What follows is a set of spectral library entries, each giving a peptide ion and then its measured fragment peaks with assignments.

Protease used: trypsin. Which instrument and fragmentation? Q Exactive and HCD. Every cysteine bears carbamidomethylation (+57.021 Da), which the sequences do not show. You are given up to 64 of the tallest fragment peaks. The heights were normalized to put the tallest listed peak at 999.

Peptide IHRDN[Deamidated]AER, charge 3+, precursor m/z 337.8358
71.069 = 36
72.082 = 34
74.061 = 59
84.045 = 66 "E-H2O immonium"
84.082 = 267
86.097 = 999 "L/I immonium"
96.871 = 42
110.072 = 90 "H immonium"
112.087 = 76 "R-NH3 immonium"
115.087 = 48
116.017 = 106
129.102 = 272
130.087 = 174
133.043 = 37
147.113 = 193
158.092 = 46 "y1-NH3"
166.061 = 60
175.119 = 316 "y1"
185.092 = 39
213.088 = 38
214.106 = 114
225.099 = 70
251.151 = 45 "b2"
262.615 = 408
264.138 = 43
270.648 = 139
275.171 = 35
276.159 = 42
284.136 = 37
285.157 = 41
290.146 = 67
300.143 = 233 "y7+++"
319.156 = 234 "b5++"
326.157 = 86
328.198 = 46
328.693 = 100
329.169 = 35
332.826 = 40
375.199 = 549 "y3"
381.182 = 174 "y6++"
385.220 = 61
386.205 = 38
387.162 = 48 "internal RDN[Deamidated]"
390.209 = 34
399.236 = 146
405.203 = 60
409.195 = 44 "internal HRD"
411.161 = 59
423.211 = 35
427.204 = 71
428.189 = 91
441.203 = 49
444.218 = 77
449.710 = 953 "y7++"
461.247 = 143
490.226 = 45 "y4"
499.297 = 73
524.222 = 197 "internal HRDN[Deamidated]"
527.295 = 141
528.283 = 115
545.307 = 38
546.294 = 40
571.193 = 60
576.274 = 317
Match probability: 95%

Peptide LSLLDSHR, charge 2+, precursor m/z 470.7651
69.702 = 15
70.066 = 68
72.078 = 10
72.082 = 348
74.061 = 25
84.045 = 12
84.082 = 27
86.097 = 999 "L/I immonium"
96.873 = 47
101.071 = 13
102.055 = 33
120.081 = 26
125.108 = 13
129.103 = 77
136.076 = 73
143.118 = 50
147.113 = 23
155.118 = 28
171.149 = 276
173.129 = 237 "a2"
175.119 = 132 "y1"
181.097 = 12
183.113 = 37 "b2-H2O"
185.129 = 11
199.144 = 80
199.180 = 62 "internal LL-CO"
201.123 = 220 "b2"
209.093 = 11
226.118 = 10
227.175 = 32 "internal LL"
244.166 = 21
296.197 = 149 "b3-H2O"
312.177 = 25 "y2"
314.165 = 63 "y5++"
314.207 = 44 "b3"
370.707 = 117 "y6++"
372.223 = 14
399.210 = 162 "y3"
405.217 = 13 "y7-H2O++"
414.222 = 120 "y7++"
419.214 = 29
448.231 = 31
461.757 = 14 "precursor-H2O++"
514.160 = 12
514.237 = 336 "y4"
577.280 = 32
578.275 = 32
627.321 = 348 "y5"
740.399 = 170 "y6"
741.332 = 220
809.424 = 14 "y7-H2O"
827.436 = 154 "y7"
840.408 = 28
841.400 = 11
Match probability: 99%

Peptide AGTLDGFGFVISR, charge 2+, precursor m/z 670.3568
96.875 = 71
101.072 = 107 "a2"
110.836 = 50
120.081 = 334 "F immonium"
129.066 = 67 "b2"
129.103 = 73
147.113 = 68
159.077 = 50 "internal GT"
169.134 = 59
175.119 = 150 "y1"
177.103 = 49
184.108 = 119
185.129 = 56
187.144 = 174 "internal TL-CO"
197.129 = 74 "internal TL-H2O"
199.181 = 81
200.103 = 71
200.140 = 183
202.118 = 62 "a3"
211.144 = 52
212.103 = 235 "b3-H2O"
215.140 = 114 "internal TL"
227.175 = 100
228.135 = 176
230.114 = 535 "b3"
234.124 = 151
246.181 = 52
254.150 = 53
262.119 = 68 "internal GFG"
262.151 = 233 "y2"
282.182 = 57
297.192 = 248
298.215 = 115
312.156 = 61 "internal TLD-H2O"
315.202 = 90
325.187 = 157 "b4-H2O"
327.132 = 55
330.167 = 67 "internal TLD"
341.219 = 72
375.236 = 189 "y3"
440.214 = 122 "b5-H2O"
458.227 = 61 "b5"
474.305 = 148 "y4"
497.236 = 66 "b6-H2O"
565.265 = 83
597.317 = 58 "y11-H2O++"
621.374 = 119 "y5"
644.302 = 67 "b7-H2O"
661.349 = 71 "precursor-H2O++"
678.394 = 692 "y6"
693.325 = 71
745.405 = 120
804.351 = 58
821.385 = 60
825.461 = 254 "y7"
882.484 = 802 "y8"
892.419 = 69
926.472 = 62
927.473 = 125
979.498 = 56 "y9-H2O"
997.511 = 999 "y9"
1013.576 = 55
1077.575 = 55
1110.593 = 194 "y10"
Match probability: 99%

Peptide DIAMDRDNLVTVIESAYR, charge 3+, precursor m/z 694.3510
143.118 = 110
171.113 = 73
173.129 = 297
175.119 = 219 "y1"
183.114 = 63
185.166 = 73
187.144 = 71
197.129 = 78
201.124 = 798 "a2"
215.140 = 122 "internal IE-CO"
221.129 = 289
229.118 = 260 "b2"
242.150 = 107
243.134 = 94 "internal IE"
249.123 = 137
257.160 = 69
272.160 = 63 "a3"
300.155 = 116 "b3"
338.184 = 62 "y2"
409.221 = 102 "y3"
466.199 = 78 "b8++"
496.252 = 450 "y4"
508.746 = 123
522.740 = 124 "b9++"
559.277 = 65
571.806 = 113
607.277 = 61
611.378 = 68
613.796 = 173 "b11-H2O++"
622.802 = 95 "b11++"
625.294 = 619 "y5"
688.373 = 68
703.280 = 64
705.329 = 63
738.379 = 835 "y6"
750.894 = 70
751.398 = 138
757.418 = 97
794.917 = 64
795.403 = 97
796.396 = 89
816.359 = 82
831.463 = 96
837.447 = 301 "y7"
889.453 = 66
891.455 = 146 "y15++"
902.507 = 117
926.965 = 433 "y16++"
931.392 = 376 "b8"
932.380 = 128
938.495 = 999 "y8"
998.470 = 85
1016.475 = 146
1037.565 = 108 "y9"
1044.478 = 580 "b9"
1080.527 = 67
1102.603 = 65
1115.556 = 74 "a10"
1143.536 = 239 "b10"
1144.601 = 75
1144.644 = 79
1226.588 = 206 "b11-H2O"
1244.601 = 97 "b11"
1343.665 = 86 "b12"
Match probability: 99%